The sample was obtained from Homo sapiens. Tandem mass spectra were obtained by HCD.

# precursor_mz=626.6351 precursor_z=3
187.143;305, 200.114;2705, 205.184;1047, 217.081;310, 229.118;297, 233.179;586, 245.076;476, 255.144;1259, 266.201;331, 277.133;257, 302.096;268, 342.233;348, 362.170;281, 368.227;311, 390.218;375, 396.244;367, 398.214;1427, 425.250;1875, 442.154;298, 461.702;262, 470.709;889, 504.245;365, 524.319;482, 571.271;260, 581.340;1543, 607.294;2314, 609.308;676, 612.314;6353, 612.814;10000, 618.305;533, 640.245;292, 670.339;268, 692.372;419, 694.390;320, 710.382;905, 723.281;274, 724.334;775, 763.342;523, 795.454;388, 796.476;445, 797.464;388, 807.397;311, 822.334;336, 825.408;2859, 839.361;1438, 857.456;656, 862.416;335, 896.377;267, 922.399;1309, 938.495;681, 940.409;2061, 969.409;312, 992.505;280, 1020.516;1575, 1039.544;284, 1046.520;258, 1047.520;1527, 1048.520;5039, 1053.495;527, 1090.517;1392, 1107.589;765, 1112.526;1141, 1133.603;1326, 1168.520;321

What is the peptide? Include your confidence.
(carb)-RPTPNDDTLDEGVGLVH
Match confidence: very strong

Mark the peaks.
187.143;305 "?", 200.114;2705 "b1", 205.184;1047 "?", 217.081;310 "?", 229.118;297 "?", 233.179;586 "?", 245.076;476 "?", 255.144;1259 "y2", 266.201;331 "?", 277.133;257 "?", 302.096;268 "internal DEG", 342.233;348 "?", 362.170;281 "?", 368.227;311 "y3", 390.218;375 "?", 396.244;367 "?", 398.214;1427 "b3", 425.250;1875 "y4", 442.154;298 "internal PNDD", 461.702;262 "b8-H2O²⁺", 470.709;889 "b8²⁺", 504.245;365 "?", 524.319;482 "y5", 571.271;260 "?", 581.340;1543 "y6", 607.294;2314 "?", 609.308;676 "b5", 612.314;6353 "?", 612.814;10000 "?", 618.305;533 "?", 640.245;292 "?", 670.339;268 "?", 692.372;419 "y7-H2O", 694.390;320 "?", 710.382;905 "y7", 723.281;274 "?", 724.334;775 "b6", 763.342;523 "?", 795.454;388 "?", 796.476;445 "?", 797.464;388 "?", 807.397;311 "y8-H2O", 822.334;336 "b7-NH3", 825.408;2859 "y8", 839.361;1438 "b7", 857.456;656 "?", 862.416;335 "?", 896.377;267 "?", 922.399;1309 "b8-H2O", 938.495;681 "y9", 940.409;2061 "b8", 969.409;312 "?", 992.505;280 "?", 1020.516;1575 "?", 1039.544;284 "y10", 1046.520;258 "?", 1047.520;1527 "?", 1048.520;5039 "?", 1053.495;527 "b9", 1090.517;1392 "?", 1107.589;765 "?", 1112.526;1141 "?", 1133.603;1326 "?", 1168.520;321 "b10"

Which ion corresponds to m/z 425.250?
mz=425.250; ion=y4; description=the last 4 residues (GLVH), charge 1+

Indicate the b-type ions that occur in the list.
b1, b3, b5, b6, b7, b8, b9 and b10.

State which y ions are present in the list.
y2, y3, y4, y5, y6, y7, y8, y9 and y10.

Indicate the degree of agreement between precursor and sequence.
Theory gives m/z 626.6378; the error is then -4.3 ppm.